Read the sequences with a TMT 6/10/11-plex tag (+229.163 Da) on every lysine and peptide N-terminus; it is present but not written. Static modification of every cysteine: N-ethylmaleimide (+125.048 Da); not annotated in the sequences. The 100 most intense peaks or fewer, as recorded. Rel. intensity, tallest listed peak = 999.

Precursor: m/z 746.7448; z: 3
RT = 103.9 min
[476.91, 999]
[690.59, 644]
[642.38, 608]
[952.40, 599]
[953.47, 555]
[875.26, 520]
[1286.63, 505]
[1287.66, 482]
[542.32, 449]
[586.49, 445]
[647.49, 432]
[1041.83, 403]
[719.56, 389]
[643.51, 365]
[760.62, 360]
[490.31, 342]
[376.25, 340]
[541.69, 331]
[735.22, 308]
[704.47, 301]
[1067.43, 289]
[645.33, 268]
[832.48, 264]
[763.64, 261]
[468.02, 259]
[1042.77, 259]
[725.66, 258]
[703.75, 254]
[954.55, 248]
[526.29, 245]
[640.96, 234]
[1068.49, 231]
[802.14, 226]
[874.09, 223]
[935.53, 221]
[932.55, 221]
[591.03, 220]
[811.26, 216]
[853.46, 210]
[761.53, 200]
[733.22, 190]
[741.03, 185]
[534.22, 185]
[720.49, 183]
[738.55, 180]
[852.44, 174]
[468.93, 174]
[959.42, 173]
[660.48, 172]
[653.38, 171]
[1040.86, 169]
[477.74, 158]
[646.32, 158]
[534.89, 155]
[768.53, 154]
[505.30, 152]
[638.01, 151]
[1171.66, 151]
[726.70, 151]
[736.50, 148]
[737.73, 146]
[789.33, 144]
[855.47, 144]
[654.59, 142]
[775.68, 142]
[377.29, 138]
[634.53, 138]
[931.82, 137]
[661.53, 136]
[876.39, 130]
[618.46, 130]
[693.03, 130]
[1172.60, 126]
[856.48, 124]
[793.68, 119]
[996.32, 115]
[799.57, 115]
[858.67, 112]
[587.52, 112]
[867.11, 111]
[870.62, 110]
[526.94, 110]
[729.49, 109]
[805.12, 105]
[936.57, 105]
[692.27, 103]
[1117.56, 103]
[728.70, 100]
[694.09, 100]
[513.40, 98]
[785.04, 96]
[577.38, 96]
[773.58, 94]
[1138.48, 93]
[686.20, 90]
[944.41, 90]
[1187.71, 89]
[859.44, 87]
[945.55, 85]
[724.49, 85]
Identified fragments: 376.25 -> y1, 490.31 -> y2, 653.38 -> y3, 952.40 -> y6, 476.91 -> y6++, 1067.43 -> y7, 1138.48 -> y8, 642.38 -> b4, 852.44 -> b6, 1171.66 -> b9, 586.49 -> b9++, 1286.63 -> b10, 692.27 -> b11++, 875.26 -> b14++, 935.53 -> b7-H2O, 855.47 -> y13++ or y5, 936.57 -> b7-H2O isotope, 1068.49 -> y7 isotope, 1172.60 -> b9 isotope, 1287.66 -> b10 isotope
Candidate sequences:
1) Q[Deamidated]GLLPLTFADPSDYNK [very likely, 95%]
PTMs: deamidation on Q1 | Formula: C97[13C]8H162N20[15N]2O31 | Theoretical neutral mass: 2237.1985 Da | Explained intensity: 30% | Bonds covered: 9 of 15 | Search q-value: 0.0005 | Source protein: Aconitate hydratase, mitochondrial (Aco2, Q99KI0) | Species: Mus musculus | Observed mass: 2237.213 Da | Order not fixed by the main ion series: Q1-L4, P5-L6, T7-F8, S12-D13

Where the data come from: The sample is from Mus musculus. The protein sample was treated with trypsin for digestion. These are CID spectra acquired on LTQ Orbitrap Velos. Fragments were measured at unit resolution, so match them within 0.5 m/z.